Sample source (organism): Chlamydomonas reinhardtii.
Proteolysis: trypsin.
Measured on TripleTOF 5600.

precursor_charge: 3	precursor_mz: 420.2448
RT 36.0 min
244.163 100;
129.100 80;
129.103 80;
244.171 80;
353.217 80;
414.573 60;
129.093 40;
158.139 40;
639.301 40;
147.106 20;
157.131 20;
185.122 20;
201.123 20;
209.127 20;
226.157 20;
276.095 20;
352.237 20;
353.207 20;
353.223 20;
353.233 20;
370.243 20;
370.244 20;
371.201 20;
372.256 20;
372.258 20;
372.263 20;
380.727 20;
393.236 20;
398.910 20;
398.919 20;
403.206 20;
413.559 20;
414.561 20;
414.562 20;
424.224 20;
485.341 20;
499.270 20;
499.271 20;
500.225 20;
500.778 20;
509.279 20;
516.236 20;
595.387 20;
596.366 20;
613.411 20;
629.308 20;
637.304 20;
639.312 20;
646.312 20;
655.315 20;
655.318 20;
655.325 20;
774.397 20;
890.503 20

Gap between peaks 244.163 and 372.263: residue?
Subtraction gives 128.100, which matches the residue mass of lysine (K) (128.095).

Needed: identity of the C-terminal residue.
Lysine [K].

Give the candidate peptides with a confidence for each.
KLQEM[+15.9949]QLKPK
Probability: 99%

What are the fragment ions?
244.163 -> y2+; 372.263 -> y3+; 485.341 -> y4+; 613.411 -> y5+; 380.727 -> y6++; 509.279 -> y8++; 370.244 -> b3+; 646.312 -> b5+; 774.397 -> b6+; 129.103 -> y1-H2O+; 226.157 -> y2-H2O+; 596.366 -> y5-NH3+; 352.237 -> b3-H2O+; 353.217 -> b3-NH3+; 629.308 -> b5-NH3+; 499.271 -> b8-H2O++; 414.573 -> precursor-NH3+++

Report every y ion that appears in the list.
y2, y3, y4, y5, y6 and y8.

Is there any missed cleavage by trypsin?
Number missed: 1, directly after K1.

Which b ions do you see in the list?
b3, b5 and b6.